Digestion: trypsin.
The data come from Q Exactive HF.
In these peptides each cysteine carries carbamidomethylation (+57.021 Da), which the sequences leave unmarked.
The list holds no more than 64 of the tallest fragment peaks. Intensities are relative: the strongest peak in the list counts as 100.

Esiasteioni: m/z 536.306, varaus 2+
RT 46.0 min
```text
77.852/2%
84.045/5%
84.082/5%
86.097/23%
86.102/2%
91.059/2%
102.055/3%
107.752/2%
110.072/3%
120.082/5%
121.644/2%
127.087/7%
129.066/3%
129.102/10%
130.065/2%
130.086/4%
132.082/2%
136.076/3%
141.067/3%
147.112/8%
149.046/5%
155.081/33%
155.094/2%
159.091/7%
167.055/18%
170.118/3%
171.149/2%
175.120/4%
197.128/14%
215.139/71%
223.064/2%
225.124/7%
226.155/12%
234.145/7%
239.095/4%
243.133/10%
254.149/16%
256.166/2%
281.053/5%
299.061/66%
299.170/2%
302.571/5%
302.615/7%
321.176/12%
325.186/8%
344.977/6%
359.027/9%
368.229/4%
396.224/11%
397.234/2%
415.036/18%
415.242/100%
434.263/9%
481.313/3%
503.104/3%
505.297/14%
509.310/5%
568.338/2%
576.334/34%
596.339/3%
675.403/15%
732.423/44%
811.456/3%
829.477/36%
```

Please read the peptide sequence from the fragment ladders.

Precursor m/z 536.306 at 2+ works out to 1070.597 Da neutral mass.

For the y series, read from the C-terminus and start from water plus a proton (19.018):
y1 147.112: +128.094 = K
y2 234.145: +87.033 = S
y3 321.176: +87.031 = S
y4 434.263: +113.087 = L/I
y5 505.297: +71.034 = A
y6 576.334: +71.037 = A
y7 675.403: +99.069 = V
y8 732.423: +57.020 = G
y9 829.477: +97.054 = P
Difference between MH+ and the last y ion: 242.13 = possibly E + L/I, or K + N

From these steps alone: [242.13 Da]PGVAALSSK. Each L may be isoleucine.

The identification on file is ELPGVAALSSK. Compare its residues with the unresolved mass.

The gap of 242.13 is EL, calculated 242.127.
Peptide mass: 1070.597 Da (calculated).

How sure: confident
Annotated peaks: y1 +K at 147.112, y2 +S at 234.145, y3 +S at 321.176, y4 +L at 434.263, y5 +A at 505.297, y6 +A at 576.334, y7 +V at 675.403, y8 +G at 732.423, y9 +P at 829.477, y9++ at 415.242, b2 +EL at 243.133, y1-H2O at 129.102, y1-NH3 at 130.086, b2-H2O at 225.124, a1 at 102.055, a2 at 215.139, internal PG-CO at 127.087, internal PG at 155.081, internal PGV at 254.149, internal AAL at 256.166, internal GVAA at 299.170, internal PGVA at 325.186, internal PGVAA at 396.224, internal PGVAAL at 509.310, immonium E-H2O at 84.045, immonium K-NH3 at 84.082, immonium L/I at 86.097